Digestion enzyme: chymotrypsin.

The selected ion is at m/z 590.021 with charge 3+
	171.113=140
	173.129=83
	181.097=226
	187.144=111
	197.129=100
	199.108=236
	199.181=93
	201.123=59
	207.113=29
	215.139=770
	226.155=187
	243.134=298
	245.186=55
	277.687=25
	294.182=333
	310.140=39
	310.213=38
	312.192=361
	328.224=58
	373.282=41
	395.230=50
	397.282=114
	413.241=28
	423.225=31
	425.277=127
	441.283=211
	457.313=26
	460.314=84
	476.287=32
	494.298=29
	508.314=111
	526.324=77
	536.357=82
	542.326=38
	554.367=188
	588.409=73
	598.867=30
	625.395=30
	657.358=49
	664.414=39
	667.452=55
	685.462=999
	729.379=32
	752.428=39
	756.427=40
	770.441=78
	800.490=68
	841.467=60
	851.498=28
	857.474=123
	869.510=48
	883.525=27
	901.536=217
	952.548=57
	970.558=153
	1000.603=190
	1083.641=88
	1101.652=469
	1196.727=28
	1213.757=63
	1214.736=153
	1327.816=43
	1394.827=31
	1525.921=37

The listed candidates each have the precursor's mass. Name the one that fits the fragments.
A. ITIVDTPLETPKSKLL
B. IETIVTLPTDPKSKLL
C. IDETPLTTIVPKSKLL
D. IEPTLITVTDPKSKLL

The answer is D.

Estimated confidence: confident, 99%
Fragment matches:
ion	m/z
PT-CO internal	171.113
TV-CO internal	173.129
PT-H2O internal	181.097
y3++	187.144
PT internal	199.108
TV internal	201.123
a2+	215.139
PK internal	226.155
b2+	243.134
y2+	245.186
TLI-H2O internal	310.213
a3+	312.192
TLI internal	328.224
y3+	373.282
b4-H2O+	423.225
PTLI internal	425.277
PKSK internal	441.283
KSKL internal	457.313
y4+	460.314
PTLIT internal	526.324
y10-H2O++	542.326
PKSKL internal	554.367
y5+	588.409
y11-H2O++	598.867
PTLITV internal	625.395
y12++	664.414
y6-H2O+	667.452
y6+	685.462
y7+	800.490
y8-H2O+	883.525
y8+	901.536
y9+	1000.603
y10-H2O+	1083.641
y10+	1101.652
y11-H2O+	1196.727
y11+	1214.736
y12+	1327.816
y14+	1525.921